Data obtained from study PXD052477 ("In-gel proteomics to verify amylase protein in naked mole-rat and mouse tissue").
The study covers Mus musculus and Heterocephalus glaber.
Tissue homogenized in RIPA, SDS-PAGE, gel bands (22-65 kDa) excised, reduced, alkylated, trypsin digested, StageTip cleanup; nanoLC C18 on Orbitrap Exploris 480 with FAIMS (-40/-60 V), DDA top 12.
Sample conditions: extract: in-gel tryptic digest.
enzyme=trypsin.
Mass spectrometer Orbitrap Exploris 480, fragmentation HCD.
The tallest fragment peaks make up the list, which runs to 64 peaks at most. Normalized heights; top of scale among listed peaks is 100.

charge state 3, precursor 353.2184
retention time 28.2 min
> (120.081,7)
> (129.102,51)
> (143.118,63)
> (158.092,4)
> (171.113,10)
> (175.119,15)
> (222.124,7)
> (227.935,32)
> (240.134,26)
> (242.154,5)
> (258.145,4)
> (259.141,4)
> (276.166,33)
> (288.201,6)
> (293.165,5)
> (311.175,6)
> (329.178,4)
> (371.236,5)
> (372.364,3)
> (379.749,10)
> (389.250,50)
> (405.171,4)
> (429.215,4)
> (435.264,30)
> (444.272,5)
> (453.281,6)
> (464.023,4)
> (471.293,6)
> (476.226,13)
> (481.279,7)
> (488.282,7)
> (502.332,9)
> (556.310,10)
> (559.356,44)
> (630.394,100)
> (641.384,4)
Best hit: GLEKAGLLTR, 99%
Molecular formula: C46H84N14O14 | Calculated mass: 1056.6291 Da | Mass error: +4.0 ppm | Intensity explained: 71% | Cleavages seen: 8 of 9 | Residues the ladder does not order: G1-L2
Annotated peaks:
a2+	143.118
y1-NH3+	158.092
b2+	171.113
y1+	175.119
int. EK-H2O	240.134
int. EK	258.145
y2-NH3+	259.141
y2+	276.166
y3-H2O+	371.236
y7++	379.749
y3+	389.250
y8-H2O++	435.264
y8++	444.272
b5-H2O+	481.279
y4+	502.332
b6+	556.310
y5+	559.356
y6+	630.394